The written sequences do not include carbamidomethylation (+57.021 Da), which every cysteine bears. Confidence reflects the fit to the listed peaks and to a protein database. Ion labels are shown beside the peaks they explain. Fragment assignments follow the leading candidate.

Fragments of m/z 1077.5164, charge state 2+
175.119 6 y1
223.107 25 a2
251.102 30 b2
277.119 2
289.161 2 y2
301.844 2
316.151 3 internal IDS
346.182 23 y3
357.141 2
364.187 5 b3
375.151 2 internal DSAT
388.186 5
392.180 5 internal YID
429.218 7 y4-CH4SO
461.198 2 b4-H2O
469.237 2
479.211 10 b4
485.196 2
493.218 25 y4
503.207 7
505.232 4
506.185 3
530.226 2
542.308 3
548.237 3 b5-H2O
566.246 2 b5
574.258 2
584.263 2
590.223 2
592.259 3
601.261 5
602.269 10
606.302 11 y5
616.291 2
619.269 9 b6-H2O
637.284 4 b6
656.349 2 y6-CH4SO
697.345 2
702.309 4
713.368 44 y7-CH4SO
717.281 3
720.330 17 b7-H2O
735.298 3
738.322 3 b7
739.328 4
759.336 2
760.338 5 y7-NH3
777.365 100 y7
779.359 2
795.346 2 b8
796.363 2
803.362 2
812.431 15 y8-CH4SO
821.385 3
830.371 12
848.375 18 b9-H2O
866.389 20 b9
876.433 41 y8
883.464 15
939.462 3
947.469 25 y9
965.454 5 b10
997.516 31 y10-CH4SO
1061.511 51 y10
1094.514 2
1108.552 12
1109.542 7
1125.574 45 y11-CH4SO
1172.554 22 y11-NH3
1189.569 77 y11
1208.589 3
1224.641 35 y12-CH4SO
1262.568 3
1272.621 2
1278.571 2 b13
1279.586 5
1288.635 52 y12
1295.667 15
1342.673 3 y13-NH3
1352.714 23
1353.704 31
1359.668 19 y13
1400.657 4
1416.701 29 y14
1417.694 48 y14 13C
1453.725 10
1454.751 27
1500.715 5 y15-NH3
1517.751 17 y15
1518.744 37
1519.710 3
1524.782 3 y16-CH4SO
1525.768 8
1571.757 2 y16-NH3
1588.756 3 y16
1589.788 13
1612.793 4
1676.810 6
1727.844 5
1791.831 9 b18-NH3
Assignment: SYIDSATGAVQNAVGNIM[Oxidation]GNR [99%]
Mods: oxidation on M18 | Molecular formula: C88H144N28O33S | Calculated mass: 2153.0171 Da | Error: +0.5 ppm | Cleavages seen: 18 of 20 | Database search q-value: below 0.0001 | From protein: CsbD-like domain-containing protein (SMACR_07519, A0A8S8ZYG0) | Location: 11-31 | Organism: Sordaria macrospora | Measured neutral mass: 2153.018 Da

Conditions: The sample originates from Sordaria macrospora. Recorded for this sample: strain: R19027 (wild type); genotype: wild type; genome: PRJNA391581; material: mycelium; time: 7 days; medium: BMM liquid medium; method: trypsin digestion, pH 8. Peptides were produced with trypsin as the protease.